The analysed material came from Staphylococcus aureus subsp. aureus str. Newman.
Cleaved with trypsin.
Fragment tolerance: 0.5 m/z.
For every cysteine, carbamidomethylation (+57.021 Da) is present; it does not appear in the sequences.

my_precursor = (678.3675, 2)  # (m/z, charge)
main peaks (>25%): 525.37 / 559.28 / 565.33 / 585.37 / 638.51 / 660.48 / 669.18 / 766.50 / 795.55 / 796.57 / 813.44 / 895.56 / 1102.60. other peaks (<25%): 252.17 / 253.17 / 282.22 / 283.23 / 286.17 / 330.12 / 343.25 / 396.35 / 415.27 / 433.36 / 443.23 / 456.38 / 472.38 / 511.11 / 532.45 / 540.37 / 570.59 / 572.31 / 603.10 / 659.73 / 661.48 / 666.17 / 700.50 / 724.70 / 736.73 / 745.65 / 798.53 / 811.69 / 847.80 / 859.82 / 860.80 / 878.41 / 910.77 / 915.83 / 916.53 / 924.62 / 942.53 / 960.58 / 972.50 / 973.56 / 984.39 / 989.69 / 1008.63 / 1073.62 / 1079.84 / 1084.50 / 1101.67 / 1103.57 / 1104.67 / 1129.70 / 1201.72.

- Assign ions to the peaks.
  283.23 y2 +QK(+8.01), 396.35 y3 +L, 525.37 y4 +E, 638.51 y5 +I, 766.50 y6 +Q, 895.56 y7 +E, 1008.63 y8 +L, 1079.84 y9 +A, 540.37 y9^2, 960.58 b8, 1073.62 b9 +L, 1201.72 b10 +Q, 330.12 b3-H2O, 443.23 b4-H2O, 572.31 b5-H2O, 700.50 b6-H2O, 813.44 b7-H2O, 942.53 b8-H2O, 433.36 a4, 669.18 precursor-H2O^2

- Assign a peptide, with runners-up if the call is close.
  EFALEQIELQK(+8.01), probability 99%

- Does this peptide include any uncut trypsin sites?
  Missed sites: 0.